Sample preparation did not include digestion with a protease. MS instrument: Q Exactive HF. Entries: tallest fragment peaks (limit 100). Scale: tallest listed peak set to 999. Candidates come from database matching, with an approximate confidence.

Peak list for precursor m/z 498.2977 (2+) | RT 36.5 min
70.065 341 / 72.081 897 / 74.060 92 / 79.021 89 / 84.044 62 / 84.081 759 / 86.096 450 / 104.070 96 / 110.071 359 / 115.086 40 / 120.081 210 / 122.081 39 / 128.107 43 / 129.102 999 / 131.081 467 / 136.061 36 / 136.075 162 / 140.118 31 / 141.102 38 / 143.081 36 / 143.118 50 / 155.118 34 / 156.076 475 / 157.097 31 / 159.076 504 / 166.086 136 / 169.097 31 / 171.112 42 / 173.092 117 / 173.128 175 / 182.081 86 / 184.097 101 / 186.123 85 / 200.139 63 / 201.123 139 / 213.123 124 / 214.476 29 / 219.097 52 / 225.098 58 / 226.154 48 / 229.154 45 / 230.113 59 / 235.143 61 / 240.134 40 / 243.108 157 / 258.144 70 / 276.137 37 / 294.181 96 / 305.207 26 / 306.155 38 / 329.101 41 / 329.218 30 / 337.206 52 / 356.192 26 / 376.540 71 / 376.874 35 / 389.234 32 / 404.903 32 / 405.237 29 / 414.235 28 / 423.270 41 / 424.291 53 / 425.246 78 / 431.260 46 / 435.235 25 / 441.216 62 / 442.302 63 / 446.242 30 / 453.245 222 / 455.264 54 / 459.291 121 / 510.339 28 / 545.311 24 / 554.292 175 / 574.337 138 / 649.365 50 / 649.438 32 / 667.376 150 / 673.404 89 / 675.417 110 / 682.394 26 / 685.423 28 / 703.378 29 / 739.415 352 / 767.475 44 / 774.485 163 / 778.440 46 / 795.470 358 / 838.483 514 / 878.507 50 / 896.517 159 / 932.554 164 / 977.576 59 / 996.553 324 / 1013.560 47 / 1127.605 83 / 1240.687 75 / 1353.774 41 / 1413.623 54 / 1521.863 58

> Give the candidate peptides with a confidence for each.
* VTKLTPLSH (99%)

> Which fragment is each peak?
{"70.065": "immonium P", "72.081": "immonium V", "74.060": "immonium T", "84.081": "immonium K-NH3", "86.096": "immonium L/I", "110.071": "immonium H", "156.076": "y1", "173.128": "a2", "201.123": "b2", "225.098": "y2-H2O", "243.108": "y2", "329.218": "b3", "356.192": "y3", "389.234": "y7-H2O++", "424.291": "b4-H2O", "435.235": "y4-H2O", "442.302": "b4", "453.245": "y4", "554.292": "y5", "649.365": "y6-H2O", "667.376": "y6", "778.440": "y7-NH3", "795.470": "y7", "878.507": "y8-H2O", "896.517": "y8"}
Likely interfering peptide: SAVGKIM[Oxidation]KF, 2+, precursor 498.78. Ions: b2 159.076, y1 166.086, b3 258.144, y2 294.181, y3 441.216, y5 682.394, b7 703.378, y6 739.415, y7 838.483